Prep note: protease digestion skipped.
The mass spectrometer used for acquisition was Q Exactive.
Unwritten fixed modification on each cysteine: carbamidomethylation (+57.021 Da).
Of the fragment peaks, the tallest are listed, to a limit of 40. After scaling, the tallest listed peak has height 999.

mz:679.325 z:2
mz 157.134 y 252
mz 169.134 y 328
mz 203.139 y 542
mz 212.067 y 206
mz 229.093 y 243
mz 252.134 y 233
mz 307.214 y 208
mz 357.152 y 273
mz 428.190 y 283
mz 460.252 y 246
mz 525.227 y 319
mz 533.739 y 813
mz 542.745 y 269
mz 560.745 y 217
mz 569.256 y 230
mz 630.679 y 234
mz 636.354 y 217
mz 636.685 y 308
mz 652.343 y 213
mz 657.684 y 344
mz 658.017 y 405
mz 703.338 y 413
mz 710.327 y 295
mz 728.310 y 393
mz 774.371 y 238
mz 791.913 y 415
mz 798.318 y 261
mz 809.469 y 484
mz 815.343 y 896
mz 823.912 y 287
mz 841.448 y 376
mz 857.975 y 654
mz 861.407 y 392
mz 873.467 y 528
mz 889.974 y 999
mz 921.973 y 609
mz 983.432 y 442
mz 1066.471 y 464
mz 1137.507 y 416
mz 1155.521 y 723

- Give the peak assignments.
  203.14 y2
229.09 b2
357.15 b3
428.19 b4
728.31 b6
815.34 b7
983.43 b9
542.75 b10++
1155.52 b11
212.07 b2-NH3
798.32 b7-NH3
1066.47 b10-H2O
533.74 b10-H2O++
1137.51 b11-H2O
569.26 b11-H2O++

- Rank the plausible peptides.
  NNQAYHSPATALA
Confidence in the match: probable, 90%

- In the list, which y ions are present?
  y2.

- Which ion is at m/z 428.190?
  Peak at m/z 428.190, assigned b4: the first 4 residues (NNQA), charge 1+.